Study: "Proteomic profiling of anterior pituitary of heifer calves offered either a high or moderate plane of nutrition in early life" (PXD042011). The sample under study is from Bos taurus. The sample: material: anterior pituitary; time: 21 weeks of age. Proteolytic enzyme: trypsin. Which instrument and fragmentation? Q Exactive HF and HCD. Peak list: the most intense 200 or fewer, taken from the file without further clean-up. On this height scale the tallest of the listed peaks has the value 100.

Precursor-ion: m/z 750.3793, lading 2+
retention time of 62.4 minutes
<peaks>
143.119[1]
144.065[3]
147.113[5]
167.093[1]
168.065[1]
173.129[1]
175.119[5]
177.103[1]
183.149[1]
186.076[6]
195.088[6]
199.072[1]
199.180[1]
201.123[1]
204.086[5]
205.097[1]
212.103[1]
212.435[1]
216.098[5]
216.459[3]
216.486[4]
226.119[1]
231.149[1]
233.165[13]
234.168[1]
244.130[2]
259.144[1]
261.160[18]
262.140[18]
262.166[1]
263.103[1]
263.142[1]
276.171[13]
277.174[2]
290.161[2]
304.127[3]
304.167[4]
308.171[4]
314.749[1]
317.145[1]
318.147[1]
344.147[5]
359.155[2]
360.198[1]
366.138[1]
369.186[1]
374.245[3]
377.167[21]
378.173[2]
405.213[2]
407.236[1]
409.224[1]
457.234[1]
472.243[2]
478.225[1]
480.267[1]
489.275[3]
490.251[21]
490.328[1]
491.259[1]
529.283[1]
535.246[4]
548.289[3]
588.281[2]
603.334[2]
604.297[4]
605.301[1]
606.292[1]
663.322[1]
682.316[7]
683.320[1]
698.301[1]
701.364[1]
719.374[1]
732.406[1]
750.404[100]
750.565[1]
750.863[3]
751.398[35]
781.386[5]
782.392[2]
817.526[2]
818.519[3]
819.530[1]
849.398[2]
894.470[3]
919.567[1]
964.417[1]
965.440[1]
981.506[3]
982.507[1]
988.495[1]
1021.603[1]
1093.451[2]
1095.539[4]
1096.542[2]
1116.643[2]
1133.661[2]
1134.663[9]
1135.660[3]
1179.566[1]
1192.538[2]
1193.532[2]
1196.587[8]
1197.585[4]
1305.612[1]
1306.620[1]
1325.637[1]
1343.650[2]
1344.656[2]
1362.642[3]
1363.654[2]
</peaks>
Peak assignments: 175.12 y1, 276.17 a2, 277.17 a2 isotope, 304.17 b2, 405.21 b3, 478.23 y4, 535.25 y5, 588.28 b5-H2O, 606.29 b5, 663.32 y12-H2O++, 682.32 y6, 683.32 y6 isotope, 701.36 b6-H2O, 719.37 b6, 781.39 y7, 782.39 y7 isotope, 894.47 y8, 981.51 y9, 982.51 y9 isotope, 1095.54 y10, 1096.54 y10 isotope, 1179.57 y11-NH3, 1196.59 y11, 1197.59 y11 isotope, 1325.64 b12, 1343.65 y12, 1344.66 y12 isotope
Candidate: (cam)-VFTNSLVFGTSDR
Chance of being right: 80%
Precursor neutral mass: 1498.744 Da